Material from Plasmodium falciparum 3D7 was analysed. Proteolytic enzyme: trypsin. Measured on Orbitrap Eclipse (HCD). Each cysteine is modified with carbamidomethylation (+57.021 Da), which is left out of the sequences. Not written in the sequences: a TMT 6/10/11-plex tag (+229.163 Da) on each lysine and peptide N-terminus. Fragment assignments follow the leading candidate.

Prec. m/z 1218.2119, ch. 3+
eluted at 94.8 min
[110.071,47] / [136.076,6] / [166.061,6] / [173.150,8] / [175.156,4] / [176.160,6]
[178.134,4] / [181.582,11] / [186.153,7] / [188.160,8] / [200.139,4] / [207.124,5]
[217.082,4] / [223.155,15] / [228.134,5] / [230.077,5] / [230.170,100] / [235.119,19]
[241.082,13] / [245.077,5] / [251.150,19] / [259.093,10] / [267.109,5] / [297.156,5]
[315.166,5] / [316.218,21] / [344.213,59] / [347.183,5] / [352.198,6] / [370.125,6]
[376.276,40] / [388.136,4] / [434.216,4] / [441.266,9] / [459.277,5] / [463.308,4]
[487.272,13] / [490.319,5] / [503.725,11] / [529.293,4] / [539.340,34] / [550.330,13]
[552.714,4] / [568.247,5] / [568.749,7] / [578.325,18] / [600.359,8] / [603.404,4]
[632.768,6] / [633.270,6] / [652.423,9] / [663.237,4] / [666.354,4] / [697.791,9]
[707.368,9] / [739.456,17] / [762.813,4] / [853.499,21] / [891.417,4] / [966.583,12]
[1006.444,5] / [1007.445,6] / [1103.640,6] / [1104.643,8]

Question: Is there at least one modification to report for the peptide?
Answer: Yes, the peptide is modified: phosphorylation on S5.

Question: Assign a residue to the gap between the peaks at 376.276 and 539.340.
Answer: A gap of 163.064 fits tyrosine (Y), residue mass 163.063.

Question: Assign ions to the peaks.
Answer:
376.276 y1 +K
539.340 y2 +Y
652.423 y3 +I
739.456 y4 +S
853.499 y5 +N
966.583 y6 +L
1103.640 y7 +H
344.213 b1 +N
441.266 b2 +P
578.325 b3 +H
707.368 b4 +E
552.714 b7(2+) +S[Phospho]DD
600.359 y8-NH3(2+)
891.417 b6-H3PO4
1006.444 b7-H3PO4
503.725 b7-H3PO4(2+)
568.247 b8-H3PO4(2+)
632.768 b9-H3PO4(2+)
316.218 a1
550.330 a3
200.139 NI-CO internal
207.124 PH-CO internal
217.082 DT internal
223.155 LH-CO internal
228.134 NI internal
230.077 DN internal
235.119 PH internal
241.082 EE-H2O internal
245.077 DE internal
251.150 LH internal
259.093 EE internal
267.109 HE internal
297.156 LNS-H2O internal
315.166 LNS internal
352.198 TLH internal
370.125 EEE-H2O internal
388.136 EEE internal
110.071 Imm-H
136.076 Imm-Y
230.170 tag ion
568.749 b8-H3PO4(2+) iso1
633.270 b9-H3PO4(2+) iso1
1007.445 b7-H3PO4 iso1
1104.643 y7 iso1

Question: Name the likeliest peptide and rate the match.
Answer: NPHES[Phospho]DDEEEEEEDNIDTLHLNSIYK, 0.99

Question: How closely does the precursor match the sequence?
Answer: Error -0.1 ppm vs. calculated m/z 1218.2121.